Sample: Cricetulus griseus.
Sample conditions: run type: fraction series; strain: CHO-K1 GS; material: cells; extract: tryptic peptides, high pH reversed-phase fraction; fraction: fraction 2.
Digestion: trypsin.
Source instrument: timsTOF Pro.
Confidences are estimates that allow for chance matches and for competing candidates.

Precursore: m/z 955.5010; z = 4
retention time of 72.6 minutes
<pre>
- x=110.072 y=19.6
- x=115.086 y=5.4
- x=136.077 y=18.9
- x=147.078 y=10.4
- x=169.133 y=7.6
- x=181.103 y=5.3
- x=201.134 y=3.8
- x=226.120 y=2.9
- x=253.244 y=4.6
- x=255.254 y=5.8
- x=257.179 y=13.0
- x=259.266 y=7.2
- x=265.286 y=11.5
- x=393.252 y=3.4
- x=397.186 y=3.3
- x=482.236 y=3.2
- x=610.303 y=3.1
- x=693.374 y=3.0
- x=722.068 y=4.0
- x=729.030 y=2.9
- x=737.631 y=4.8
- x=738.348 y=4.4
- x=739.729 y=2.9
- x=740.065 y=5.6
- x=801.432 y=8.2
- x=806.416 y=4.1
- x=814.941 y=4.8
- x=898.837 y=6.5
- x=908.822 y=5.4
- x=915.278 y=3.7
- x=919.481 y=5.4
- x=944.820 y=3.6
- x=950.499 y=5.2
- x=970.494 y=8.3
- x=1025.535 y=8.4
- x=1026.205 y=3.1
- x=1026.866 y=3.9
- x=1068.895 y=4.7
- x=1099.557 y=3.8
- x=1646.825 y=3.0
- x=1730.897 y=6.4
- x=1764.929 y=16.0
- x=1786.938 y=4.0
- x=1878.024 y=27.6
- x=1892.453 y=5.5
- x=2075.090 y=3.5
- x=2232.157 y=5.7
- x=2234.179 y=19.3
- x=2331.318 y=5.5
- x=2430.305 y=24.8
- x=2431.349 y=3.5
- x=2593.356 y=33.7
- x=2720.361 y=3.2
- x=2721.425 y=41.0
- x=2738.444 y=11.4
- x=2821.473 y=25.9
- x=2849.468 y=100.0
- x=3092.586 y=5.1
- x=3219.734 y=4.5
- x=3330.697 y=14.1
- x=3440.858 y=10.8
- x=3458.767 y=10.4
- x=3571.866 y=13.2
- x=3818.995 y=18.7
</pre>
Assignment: (+304.21)-RPPEQQQPQPHHIPTSAPVYQQPQQQQLTQ
Conf.: 0.70
Other candidates: none found
Precursor neutral mass: 3817.975 Da
Annotation:
<pre>
- x=110.072 y=19.6 <imm. H>
- x=115.086 y=5.4 <?>
- x=136.077 y=18.9 <imm. Y>
- x=147.078 y=10.4 <y1>
- x=169.133 y=7.6 <?>
- x=181.103 y=5.3 <?>
- x=201.134 y=3.8 <?>
- x=226.120 y=2.9 <internal QP>
- x=253.244 y=4.6 <?>
- x=255.254 y=5.8 <?>
- x=257.179 y=13.0 <?>
- x=259.266 y=7.2 <?>
- x=265.286 y=11.5 <?>
- x=393.252 y=3.4 <?>
- x=397.186 y=3.3 <?>
- x=482.236 y=3.2 <internal QQQP>
- x=610.303 y=3.1 <?>
- x=693.374 y=3.0 <?>
- x=722.068 y=4.0 <?>
- x=729.030 y=2.9 <?>
- x=737.631 y=4.8 <?>
- x=738.348 y=4.4 <?>
- x=739.729 y=2.9 <?>
- x=740.065 y=5.6 <?>
- x=801.432 y=8.2 <?>
- x=806.416 y=4.1 <?>
- x=814.941 y=4.8 <?>
- x=898.837 y=6.5 <?>
- x=908.822 y=5.4 <?>
- x=915.278 y=3.7 <?>
- x=919.481 y=5.4 <?>
- x=944.820 y=3.6 <?>
- x=950.499 y=5.2 <b22^3+>
- x=970.494 y=8.3 <y8>
- x=1025.535 y=8.4 <b24^3+>
- x=1026.205 y=3.1 <?>
- x=1026.866 y=3.9 <?>
- x=1068.895 y=4.7 <?>
- x=1099.557 y=3.8 <?>
- x=1646.825 y=3.0 <?>
- x=1730.897 y=6.4 <?>
- x=1764.929 y=16.0 <b12>
- x=1786.938 y=4.0 <?>
- x=1878.024 y=27.6 <b13>
- x=1892.453 y=5.5 <?>
- x=2075.090 y=3.5 <?>
- x=2232.157 y=5.7 <?>
- x=2234.179 y=19.3 <b17>
- x=2331.318 y=5.5 <?>
- x=2430.305 y=24.8 <b19>
- x=2431.349 y=3.5 <?>
- x=2593.356 y=33.7 <b20>
- x=2720.361 y=3.2 <?>
- x=2721.425 y=41.0 <b21>
- x=2738.444 y=11.4 <?>
- x=2821.473 y=25.9 <a22>
- x=2849.468 y=100.0 <b22>
- x=3092.586 y=5.1 <?>
- x=3219.734 y=4.5 <?>
- x=3330.697 y=14.1 <b26>
- x=3440.858 y=10.8 <?>
- x=3458.767 y=10.4 <b27>
- x=3571.866 y=13.2 <b28>
- x=3818.995 y=18.7 <parent>
</pre>